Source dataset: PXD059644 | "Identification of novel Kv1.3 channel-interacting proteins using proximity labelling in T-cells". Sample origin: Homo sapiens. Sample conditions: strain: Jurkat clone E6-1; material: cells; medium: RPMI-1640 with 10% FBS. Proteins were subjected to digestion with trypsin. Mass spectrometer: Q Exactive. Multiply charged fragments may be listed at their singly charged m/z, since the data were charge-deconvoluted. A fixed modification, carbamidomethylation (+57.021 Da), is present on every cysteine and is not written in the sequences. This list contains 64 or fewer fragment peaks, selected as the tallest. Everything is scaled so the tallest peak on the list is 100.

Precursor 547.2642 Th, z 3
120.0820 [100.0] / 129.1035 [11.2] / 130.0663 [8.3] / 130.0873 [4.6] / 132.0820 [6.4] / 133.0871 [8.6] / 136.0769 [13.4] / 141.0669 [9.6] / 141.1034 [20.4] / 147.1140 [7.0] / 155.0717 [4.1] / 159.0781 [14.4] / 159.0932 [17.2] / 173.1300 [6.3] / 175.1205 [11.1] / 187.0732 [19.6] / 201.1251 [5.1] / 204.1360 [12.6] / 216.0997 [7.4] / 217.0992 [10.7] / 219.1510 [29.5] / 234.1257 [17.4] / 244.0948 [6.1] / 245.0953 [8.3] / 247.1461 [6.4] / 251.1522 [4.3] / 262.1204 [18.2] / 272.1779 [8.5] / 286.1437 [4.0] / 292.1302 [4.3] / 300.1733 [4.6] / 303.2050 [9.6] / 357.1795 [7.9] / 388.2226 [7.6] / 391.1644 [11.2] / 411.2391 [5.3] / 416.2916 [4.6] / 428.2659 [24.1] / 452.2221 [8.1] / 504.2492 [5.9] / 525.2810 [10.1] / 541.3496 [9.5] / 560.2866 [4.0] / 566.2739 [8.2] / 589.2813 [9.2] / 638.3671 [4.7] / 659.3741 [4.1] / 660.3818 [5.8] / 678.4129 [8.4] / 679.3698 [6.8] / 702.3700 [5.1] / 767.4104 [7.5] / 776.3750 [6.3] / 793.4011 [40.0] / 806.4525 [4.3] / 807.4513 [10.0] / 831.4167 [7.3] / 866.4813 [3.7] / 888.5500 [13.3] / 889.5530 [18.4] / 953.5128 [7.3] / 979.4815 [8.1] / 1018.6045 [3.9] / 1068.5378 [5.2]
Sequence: VFNFDSVELHGTM(ox)K [90%]
Monoisotopic mass: 1638.7712 Da; Mass error: -0.3 ppm; Bonds covered: 6 of 13; Order not fixed by the main ion series: V1-F2, N3-V7, G11-M13
Peak annotations:
120.0820: imm(F)
129.1035: y1-H2O
130.0873: y1-NH3
147.1140: y1
219.1510: a2
247.1461: b2
388.2226: y4-CH4SO
452.2221: y4
525.2810: y5-CH4SO
589.2813: y5
638.3671: y6-CH4SO
702.3700: y6
767.4104: y7-CH4SO
831.4167: y7
866.4813: y8-CH4SO
953.5128: y9-CH4SO
1068.5378: y10-CH4SO